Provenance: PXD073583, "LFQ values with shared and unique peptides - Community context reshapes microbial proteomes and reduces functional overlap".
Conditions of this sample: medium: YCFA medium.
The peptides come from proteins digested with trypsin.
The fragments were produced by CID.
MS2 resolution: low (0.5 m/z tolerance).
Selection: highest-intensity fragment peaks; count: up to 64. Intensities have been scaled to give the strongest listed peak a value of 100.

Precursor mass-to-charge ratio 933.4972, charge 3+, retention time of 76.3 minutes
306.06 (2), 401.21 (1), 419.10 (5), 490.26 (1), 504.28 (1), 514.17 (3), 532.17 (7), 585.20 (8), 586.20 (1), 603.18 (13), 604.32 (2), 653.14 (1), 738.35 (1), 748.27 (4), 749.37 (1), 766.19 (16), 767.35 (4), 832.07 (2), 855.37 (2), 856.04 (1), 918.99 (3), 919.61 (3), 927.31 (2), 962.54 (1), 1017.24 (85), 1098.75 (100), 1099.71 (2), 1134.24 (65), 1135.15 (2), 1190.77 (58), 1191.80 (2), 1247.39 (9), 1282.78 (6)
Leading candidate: SFAIIAYPVPEIGDKFEQIFADTVK
Confidence: good
Other contenders: none found
PTMs: none
Mass error: +4.3 ppm
Share of listed intensity explained: 95%
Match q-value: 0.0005
Protein's organism: Butyrivibrio fibrisolvens
Stretches of unproven order: S1-F2, P8-V9, P10-K25
Fragment assignments: b3 (306.06) | b4 (419.10) | b5-18 (514.17) | b5 (532.17) | b6-18 (585.20) | b6-18 13C (586.20) | b6 (603.18) | b6 13C (604.32) | b7-18 (748.27) | b7-18 13C (749.37) | b7 (766.19) | b7 13C (767.35) | y23^3 (855.37) | y16^2 (918.99) | y18^2 (1017.24) | y19^2 (1098.75) | y20^2 (1134.24) | y21^2 (1190.77) | y22^2 (1247.39) | y23^2 (1282.78)